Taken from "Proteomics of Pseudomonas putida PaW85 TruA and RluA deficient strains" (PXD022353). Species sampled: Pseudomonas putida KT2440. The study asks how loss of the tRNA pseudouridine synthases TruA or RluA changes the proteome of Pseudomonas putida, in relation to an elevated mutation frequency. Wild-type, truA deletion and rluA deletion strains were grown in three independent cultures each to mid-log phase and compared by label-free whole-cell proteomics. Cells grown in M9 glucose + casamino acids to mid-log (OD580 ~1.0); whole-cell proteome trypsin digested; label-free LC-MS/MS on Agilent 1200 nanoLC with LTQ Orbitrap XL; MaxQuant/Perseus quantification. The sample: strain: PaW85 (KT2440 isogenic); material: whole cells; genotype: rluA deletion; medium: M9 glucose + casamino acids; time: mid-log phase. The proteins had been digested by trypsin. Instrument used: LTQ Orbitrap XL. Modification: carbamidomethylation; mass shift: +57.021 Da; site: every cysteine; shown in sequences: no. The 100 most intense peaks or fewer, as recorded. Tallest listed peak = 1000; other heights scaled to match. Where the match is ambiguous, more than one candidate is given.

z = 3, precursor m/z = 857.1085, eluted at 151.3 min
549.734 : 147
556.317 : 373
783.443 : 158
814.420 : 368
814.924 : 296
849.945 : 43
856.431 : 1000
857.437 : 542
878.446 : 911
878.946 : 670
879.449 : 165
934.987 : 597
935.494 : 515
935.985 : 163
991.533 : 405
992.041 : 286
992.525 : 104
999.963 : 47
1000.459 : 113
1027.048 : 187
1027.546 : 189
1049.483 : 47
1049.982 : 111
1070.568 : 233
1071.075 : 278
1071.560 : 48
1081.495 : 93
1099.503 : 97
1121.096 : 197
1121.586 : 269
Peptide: AAGETSALLGAPIAHKDLFCTNGVR
ID confidence: 90%
Next best: none found
Modified residues: only the fixed ones
Monoisotopic mass: 2568.3119 Da
Bonds covered: 8 of 24
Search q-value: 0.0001
Protein: Glutamyl-tRNA(Gln) amidotransferase subunit A (gatA, Q88PB9)
Identified fragments: 814.420 [b9], 849.945 [y15^2], 878.446 [y16^2], 878.946 [y16^2+i], 879.449 [y16^2+2i], 934.987 [y17^2], 935.494 [y17^2+i], 991.533 [y18^2], 992.041 [y18^2+i], 1027.048 [y19^2], 1027.546 [y19^2+i], 1070.568 [y20^2], 1071.075 [y20^2+i], 1081.495 [y9], 1121.096 [y21^2]